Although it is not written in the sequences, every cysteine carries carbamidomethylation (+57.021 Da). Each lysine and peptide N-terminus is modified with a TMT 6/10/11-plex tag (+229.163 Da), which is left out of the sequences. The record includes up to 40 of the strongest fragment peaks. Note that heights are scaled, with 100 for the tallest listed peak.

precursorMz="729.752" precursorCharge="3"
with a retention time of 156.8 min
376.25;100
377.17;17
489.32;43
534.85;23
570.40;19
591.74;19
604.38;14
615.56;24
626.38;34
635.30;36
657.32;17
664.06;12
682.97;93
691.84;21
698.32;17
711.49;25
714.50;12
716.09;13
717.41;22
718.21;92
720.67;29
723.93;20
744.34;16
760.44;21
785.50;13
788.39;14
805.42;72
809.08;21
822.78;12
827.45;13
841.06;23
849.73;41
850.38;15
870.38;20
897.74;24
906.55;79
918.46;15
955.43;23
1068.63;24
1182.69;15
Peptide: NLLQEQLNSLSNDIK
Posterior probability: 99%
Monoisotopic mass: 2186.2312 Da | Matched intensity: 75% | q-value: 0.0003 | From protein: WD repeat-containing protein 11 (WDR11, Q9BZH6) | Position in protein: 885-899 | Measured neutral mass: 2186.234 Da
Fragment ions:
376.25;100 y1
377.17;17 y1 13C
489.32;43 y2
534.85;23 b7++
570.40;19 b3
591.74;19 b8++
604.38;14 y3
615.56;24 n/a
626.38;34 b9-H2O++
635.30;36 b9++
657.32;17 n/a
664.06;12 n/a
682.97;93 b10-H2O++
691.84;21 b10++
698.32;17 b4
711.49;25 n/a
714.50;12 n/a
716.09;13 n/a
717.41;22 n/a
718.21;92 y4
720.67;29 n/a
723.93;20 precursor-H2O+++
744.34;16 n/a
760.44;21 n/a
785.50;13 n/a
788.39;14 y5-NH3
805.42;72 y5
809.08;21 n/a
822.78;12 n/a
827.45;13 b5
841.06;23 b13-H2O++
849.73;41 b13++
850.38;15 n/a
870.38;20 n/a
897.74;24 n/a
906.55;79 b14++
918.46;15 y6
955.43;23 b6
1068.63;24 b7
1182.69;15 b8

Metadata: Species sampled: Homo sapiens. Enzyme used for proteolysis: trypsin. Acquired on Orbitrap Fusion with CID. Fragment masses are of low resolution, good to about 0.5 m/z.